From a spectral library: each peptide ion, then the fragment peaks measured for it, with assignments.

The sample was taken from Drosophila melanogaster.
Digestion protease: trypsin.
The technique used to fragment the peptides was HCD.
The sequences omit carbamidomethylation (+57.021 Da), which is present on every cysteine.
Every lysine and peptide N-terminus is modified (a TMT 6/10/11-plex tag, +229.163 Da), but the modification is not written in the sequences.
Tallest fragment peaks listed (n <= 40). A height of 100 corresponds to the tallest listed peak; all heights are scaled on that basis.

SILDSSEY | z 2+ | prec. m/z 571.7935
102.055	22	imm. E
106.111	11	?
119.049	14	?
120.081	11	?
120.729	8	?
120.731	7	?
123.044	17	?
136.076	100	imm. Y
138.593	10	?
147.044	12	?
165.055	61	?
176.160	10	?
182.081	51	y1+
189.087	12	?
199.071	11	?
213.136	10	?
213.146	23	?
213.152	12	?
224.499	7	?
230.170	56	intact tag
230.176	9	?
247.107	20	?
289.207	13	a1+
293.113	14	y2-H2O+
299.192	7	?
301.973	7	?
317.202	56	b1+
376.276	16	?
402.291	30	a2+
430.286	71	b2+
447.312	7	?
515.374	6	a3+
543.371	36	b3+
560.396	6	?
586.413	6	?
658.398	68	b4+
727.419	11	b5-H2O+
745.431	15	b5+
804.466	7	?
814.452	8	b6-H2O+
P(correct): 99%

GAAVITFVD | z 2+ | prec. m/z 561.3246
110.071	7	?
120.081	100	imm. F
136.076	6	?
175.119	5	?
197.129	7	int IT-H2O
212.103	2	?
215.139	3	int IT
219.150	9	?
221.129	8	int TF-CO
230.170	16	intact tag
233.114	7	y2+
248.181	6	?
249.124	4	int TF
296.197	2	?
330.234	2	a2+
343.256	3	?
358.229	9	b2+
362.733	3	?
365.239	3	?
371.738	2	?
376.277	2	?
393.234	6	?
401.272	4	a3+
429.267	41	b3+
453.211	3	?
480.221	2	?
490.288	3	?
500.341	12	a4+
528.336	87	b4+
551.258	2	?
552.262	3	?
613.425	4	a5+
641.420	37	b5+
698.437	7	?
714.472	3	a6+
724.457	41	b6-H2O+
742.468	24	b6+
780.372	5	?
861.542	2	?
871.525	2	b7-H2O+
P(correct): 99%

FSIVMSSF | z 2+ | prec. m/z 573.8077
102.056	4	?
103.055	4	?
104.053	19	imm. M
106.117	7	?
120.081	67	imm. F
120.084	3	?
136.076	10	?
138.601	5	?
147.077	11	int SS-CO
149.059	4	?
160.746	3	?
166.086	46	y1+
175.071	4	int SS
176.160	4	?
188.159	3	?
188.652	4	?
201.069	7	?
207.113	7	?
213.734	14	?
230.170	38	intact tag
230.177	5	?
235.108	4	y2-H2O+
253.118	13	y2+
263.102	3	?
301.207	4	?
304.129	5	?
349.243	7	a1+
377.238	26	b1+
436.275	12	a2+
446.259	13	b2-H2O+
464.271	100	b2+
519.280	5	?
531.350	6	?
549.360	38	a3+
557.362	3	?
559.344	13	b3-H2O+
577.355	65	b3+
585.356	7	?
648.428	9	a4+
676.424	37	b4+
P(correct): 99%